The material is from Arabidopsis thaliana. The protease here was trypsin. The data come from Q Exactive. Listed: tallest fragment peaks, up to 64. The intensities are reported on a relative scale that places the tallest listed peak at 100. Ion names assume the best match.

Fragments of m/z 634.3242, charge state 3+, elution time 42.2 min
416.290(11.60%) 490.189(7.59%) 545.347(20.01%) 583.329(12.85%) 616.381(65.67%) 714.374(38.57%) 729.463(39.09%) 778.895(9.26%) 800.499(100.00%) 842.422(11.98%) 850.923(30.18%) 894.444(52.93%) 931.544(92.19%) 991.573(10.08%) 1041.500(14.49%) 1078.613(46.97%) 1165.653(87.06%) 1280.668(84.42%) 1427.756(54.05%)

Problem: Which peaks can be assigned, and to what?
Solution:
416.290: y3 +KLR
545.347: y4 +E
616.381: y5 +A
729.463: y6 +I
800.499: y7 +A
931.544: y8 +M
1078.613: y9 +F
1165.653: y10 +S
583.329: y10++
1280.668: y11 +D
1427.756: y12 +F
714.374: y12++
778.895: y13++ +E
850.923: y15++ +GS
894.444: y16++ +S
842.422: y15-NH3++

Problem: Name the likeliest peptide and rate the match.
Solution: LSGSEFDSFMAIAEKLR, 99%

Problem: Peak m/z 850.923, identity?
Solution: m/z 850.923 is y15++: the last 15 residues (GSEFDSFMAIAEKLR), charge 2+.

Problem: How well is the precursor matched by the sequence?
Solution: The m/z calculates to 634.3206, so the error is +5.6 ppm.

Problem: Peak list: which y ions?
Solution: y3, y4, y5, y6, y7, y8, y9, y10, y11, y12, y13, y15 and y16.

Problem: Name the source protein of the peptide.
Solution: Protein disulfide isomerase-like 1-1 (PDIL1-1, Q9XI01), residues 171 to 187 (not unique: other genes encoding it, 3).